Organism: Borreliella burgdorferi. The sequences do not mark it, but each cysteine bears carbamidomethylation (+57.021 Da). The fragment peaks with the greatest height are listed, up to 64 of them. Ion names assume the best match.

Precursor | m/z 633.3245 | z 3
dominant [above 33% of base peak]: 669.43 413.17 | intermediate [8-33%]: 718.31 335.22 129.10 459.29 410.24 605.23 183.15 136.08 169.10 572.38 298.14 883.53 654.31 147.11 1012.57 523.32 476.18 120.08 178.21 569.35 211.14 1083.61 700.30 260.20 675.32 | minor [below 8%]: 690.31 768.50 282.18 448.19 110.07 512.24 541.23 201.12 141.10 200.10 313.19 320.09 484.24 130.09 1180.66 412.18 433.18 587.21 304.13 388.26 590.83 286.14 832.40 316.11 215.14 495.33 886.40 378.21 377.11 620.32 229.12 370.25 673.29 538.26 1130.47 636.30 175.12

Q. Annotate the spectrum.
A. 147.11 is y1 +K; 260.20 is y2 +L; 388.26 is y3 +Q; 459.29 is y4 +A; 572.38 is y5 +I; 669.43 is y6 +P; 335.22 is y6 2+; 768.50 is y7 +V; 883.53 is y8 +D; 1012.57 is y9 +E; 1083.61 is y10 +A; 1180.66 is y11 +P; 590.83 is y11 2+; 320.09 is b3 +GDM[Oxidation]; 377.11 is b4 +G; 476.18 is b5 +V; 605.23 is b6 +E; 718.31 is b7 +I; 886.40 is b9 +PA; 1130.47 is b11 +ED; 129.10 is y1-H2O; 130.09 is y1-NH3; 370.25 is y3-H2O; 412.18 is b5-CH4SO; 541.23 is b6-CH4SO; 587.21 is b6-H2O; 654.31 is b7-CH4SO; 700.30 is b7-H2O; 448.19 is a5; 690.31 is a7; 141.10 is int. PA-CO; 169.10 is int. PA; 183.15 is int. IP-CO; 200.10 is int. AQ; 201.12 is int. VE-CO; 211.14 is int. IP; 229.12 is int. VE; 282.18 is int. IPA; 286.14 is int. GVE; 298.14 is int. PAE; 304.13 is int. M[Oxidation]GV; 313.19 is int. IAQ; 316.11 is int. AED; 410.24 is int. PIAQ; 413.17 is int. PAED; 433.18 is int. M[Oxidation]GVE; 512.24 is int. PAEDV; 523.32 is int. PIAQL

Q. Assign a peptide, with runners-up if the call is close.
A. GDM[Oxidation]GVEIPAEDVPIAQLK [almost certain, 99%]